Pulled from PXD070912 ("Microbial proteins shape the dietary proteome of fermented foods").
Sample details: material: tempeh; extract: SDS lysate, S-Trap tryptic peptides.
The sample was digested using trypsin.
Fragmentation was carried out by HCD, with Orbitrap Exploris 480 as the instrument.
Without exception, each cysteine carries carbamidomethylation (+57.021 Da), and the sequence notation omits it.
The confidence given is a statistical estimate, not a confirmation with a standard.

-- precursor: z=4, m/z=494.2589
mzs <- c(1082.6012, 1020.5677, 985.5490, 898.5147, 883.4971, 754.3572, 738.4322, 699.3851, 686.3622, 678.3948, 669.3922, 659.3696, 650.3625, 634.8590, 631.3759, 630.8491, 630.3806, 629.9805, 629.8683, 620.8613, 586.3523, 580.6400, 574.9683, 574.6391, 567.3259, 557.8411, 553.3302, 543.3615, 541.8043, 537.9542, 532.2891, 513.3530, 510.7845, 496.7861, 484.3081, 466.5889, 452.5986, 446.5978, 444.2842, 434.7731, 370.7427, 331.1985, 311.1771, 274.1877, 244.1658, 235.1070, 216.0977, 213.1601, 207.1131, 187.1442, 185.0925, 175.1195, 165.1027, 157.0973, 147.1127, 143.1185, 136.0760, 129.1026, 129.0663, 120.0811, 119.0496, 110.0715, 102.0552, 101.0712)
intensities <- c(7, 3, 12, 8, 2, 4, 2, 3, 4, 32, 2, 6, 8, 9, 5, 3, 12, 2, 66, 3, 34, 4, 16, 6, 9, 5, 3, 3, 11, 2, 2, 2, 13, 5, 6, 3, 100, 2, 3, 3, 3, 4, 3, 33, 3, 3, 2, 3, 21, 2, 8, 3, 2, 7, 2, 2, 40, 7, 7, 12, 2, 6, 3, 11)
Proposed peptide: SFQDVHDLYEGGIKLPR
Probability correct: 35%
Not ruled out: none found
Measured neutral mass: 1973.006 Da
Ion assignments: 175.1195 -> y1, 513.3530 -> y4, 370.7427 -> y7++, 630.8491 -> y11++, 699.3851 -> y12++, 466.5889 -> y12+++, 537.9542 -> y14+++, 580.6400 -> y15+++, 235.1070 -> b2, 207.1131 -> a2, 101.0712 -> immonium Q, 102.0552 -> immonium E, 110.0715 -> immonium H, 120.0811 -> immonium F, 136.0760 -> immonium Y